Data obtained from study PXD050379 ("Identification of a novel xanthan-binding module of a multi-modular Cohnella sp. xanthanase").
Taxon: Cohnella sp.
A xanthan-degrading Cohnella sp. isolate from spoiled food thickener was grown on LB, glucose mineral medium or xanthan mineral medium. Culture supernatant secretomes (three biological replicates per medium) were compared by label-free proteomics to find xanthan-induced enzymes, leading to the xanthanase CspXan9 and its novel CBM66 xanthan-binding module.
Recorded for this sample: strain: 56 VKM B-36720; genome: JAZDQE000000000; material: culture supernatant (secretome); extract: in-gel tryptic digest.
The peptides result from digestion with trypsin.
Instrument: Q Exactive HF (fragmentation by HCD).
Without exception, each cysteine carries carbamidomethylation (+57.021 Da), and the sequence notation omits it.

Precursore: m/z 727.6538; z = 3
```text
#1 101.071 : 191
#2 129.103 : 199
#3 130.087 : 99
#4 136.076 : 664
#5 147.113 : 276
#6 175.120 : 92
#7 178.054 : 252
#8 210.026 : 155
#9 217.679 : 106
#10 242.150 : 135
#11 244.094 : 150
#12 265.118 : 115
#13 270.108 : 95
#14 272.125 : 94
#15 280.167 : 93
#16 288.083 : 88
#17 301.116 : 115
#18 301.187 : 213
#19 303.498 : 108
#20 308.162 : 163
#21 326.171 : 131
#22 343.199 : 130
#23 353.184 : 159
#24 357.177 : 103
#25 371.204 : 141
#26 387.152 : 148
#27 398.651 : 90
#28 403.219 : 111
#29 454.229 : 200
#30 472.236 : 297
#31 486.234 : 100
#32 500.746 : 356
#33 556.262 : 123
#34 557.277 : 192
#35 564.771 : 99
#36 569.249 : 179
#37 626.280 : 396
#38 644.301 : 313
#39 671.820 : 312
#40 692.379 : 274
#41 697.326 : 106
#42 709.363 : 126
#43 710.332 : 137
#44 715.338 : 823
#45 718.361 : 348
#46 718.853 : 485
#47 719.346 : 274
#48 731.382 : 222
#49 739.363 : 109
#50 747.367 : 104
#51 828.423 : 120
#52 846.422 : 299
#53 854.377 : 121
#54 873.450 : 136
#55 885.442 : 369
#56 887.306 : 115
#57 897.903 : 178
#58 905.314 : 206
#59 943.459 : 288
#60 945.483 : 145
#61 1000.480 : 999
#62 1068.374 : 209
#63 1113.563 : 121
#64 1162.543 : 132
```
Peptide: VN(deam)GDPCCTYIGPDGAGHYVK (prob. 0.90)
Molecular formula: C93H137N25O32S2
Calculated mass: 2179.9303 Da
Explained intensity: 39%
Observed mass: 2179.940 Da
Labelled peaks: y1-H2O (129.103), y1-NH3 (130.087), imm. Y (136.076), y1 (147.113), internal-DGA (244.094), internal-GDP (270.108), b3 (272.125), internal-N(deam)GD (288.083), internal-DGAG (301.116), b4 (387.152), y9++ (472.236), y10++ (500.746), y7 (731.382), y8 (846.422), b8-H2O (887.306), y16++ (897.903), b8 (905.314), y9 (943.459), y10 (1000.480), b9 (1068.374), y11 (1113.563)